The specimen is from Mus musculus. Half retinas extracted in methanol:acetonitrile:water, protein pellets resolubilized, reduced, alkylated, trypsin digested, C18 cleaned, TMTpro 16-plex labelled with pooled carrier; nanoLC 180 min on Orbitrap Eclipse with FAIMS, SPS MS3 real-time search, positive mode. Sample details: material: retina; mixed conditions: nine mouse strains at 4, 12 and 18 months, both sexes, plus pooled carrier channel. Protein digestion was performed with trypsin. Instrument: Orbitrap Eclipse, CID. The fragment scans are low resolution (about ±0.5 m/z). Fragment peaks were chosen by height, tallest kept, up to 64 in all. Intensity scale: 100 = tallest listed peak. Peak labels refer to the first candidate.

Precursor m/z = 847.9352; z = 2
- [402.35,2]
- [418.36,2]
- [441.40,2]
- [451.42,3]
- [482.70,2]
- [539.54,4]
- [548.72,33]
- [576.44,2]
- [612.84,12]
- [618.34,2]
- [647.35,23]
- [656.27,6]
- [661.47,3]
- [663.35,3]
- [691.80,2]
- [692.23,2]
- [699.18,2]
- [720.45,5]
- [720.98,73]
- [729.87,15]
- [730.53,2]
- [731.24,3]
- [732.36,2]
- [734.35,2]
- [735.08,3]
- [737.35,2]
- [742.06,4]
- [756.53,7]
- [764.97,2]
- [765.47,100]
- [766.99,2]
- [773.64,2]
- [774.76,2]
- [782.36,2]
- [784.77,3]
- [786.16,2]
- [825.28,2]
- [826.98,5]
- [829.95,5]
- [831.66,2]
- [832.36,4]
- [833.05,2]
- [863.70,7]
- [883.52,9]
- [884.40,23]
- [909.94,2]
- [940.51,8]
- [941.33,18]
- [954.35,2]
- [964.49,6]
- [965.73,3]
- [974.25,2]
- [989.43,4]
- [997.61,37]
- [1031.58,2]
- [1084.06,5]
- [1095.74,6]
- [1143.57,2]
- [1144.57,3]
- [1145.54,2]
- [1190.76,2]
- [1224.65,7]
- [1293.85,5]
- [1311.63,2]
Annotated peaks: 731.24 -> y(6), 832.36 -> y(7) +T, 418.36 -> b(1) +[+304.2071]-L, 663.35 -> b(4) +SAS, 863.70 -> b(6) +SL, 964.49 -> b(7) +T, 1095.74 -> b(8) +M, 1224.65 -> b(9) +E, 1311.63 -> b(10) +S
Best hit: [+304.2071]-LSASSLTMESFAF, probable
Mods: a TMTpro tag on the N-terminus
Mass error: +0.0 ppm
Species: Mus musculus
Order not fixed by the main ion series: S2-S4, S5-L6, F11-F13